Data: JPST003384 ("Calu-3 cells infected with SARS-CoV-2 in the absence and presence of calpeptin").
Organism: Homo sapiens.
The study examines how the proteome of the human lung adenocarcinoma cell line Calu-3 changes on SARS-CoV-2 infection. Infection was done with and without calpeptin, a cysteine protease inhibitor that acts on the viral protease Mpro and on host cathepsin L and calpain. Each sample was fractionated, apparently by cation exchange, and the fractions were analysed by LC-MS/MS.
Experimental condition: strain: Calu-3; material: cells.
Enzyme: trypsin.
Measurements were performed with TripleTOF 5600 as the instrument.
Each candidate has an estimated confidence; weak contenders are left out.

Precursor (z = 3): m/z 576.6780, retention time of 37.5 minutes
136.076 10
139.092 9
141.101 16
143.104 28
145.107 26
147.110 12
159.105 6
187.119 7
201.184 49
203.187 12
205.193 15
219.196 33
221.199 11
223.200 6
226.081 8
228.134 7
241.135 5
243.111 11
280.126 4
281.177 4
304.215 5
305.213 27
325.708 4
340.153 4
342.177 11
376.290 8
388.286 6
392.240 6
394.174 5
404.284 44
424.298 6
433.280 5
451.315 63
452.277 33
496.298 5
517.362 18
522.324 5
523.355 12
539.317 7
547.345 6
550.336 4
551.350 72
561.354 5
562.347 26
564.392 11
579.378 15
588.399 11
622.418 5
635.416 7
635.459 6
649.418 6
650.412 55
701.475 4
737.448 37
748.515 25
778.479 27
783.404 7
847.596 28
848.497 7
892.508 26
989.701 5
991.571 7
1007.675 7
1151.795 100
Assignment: [iTRAQ8plex]-FVVQNVSAQK[iTRAQ8plex]
P(correct): 0.99
PTMs: an iTRAQ 8-plex tag on the N-terminus and an iTRAQ 8-plex tag on K10
Chemical formula: C64[13C]14H130N20[15N]2O21
Precursor error: -4.0 ppm
Matched intensity: 40%
Backbone bonds with an ion: 9 of 9
Observed mass: 1727.012 Da
Order not fixed by the main ion series: none
Peak annotations:
y1 451.315
y2 579.378
y3^2 325.708
y4 737.448
b1 452.277
b2 551.350
b3 650.412
b4 778.479
b5 892.508
b6 991.571
y2-NH3 562.347
a2 523.355
a3 622.418
VQN internal 342.177
intact tag 305.213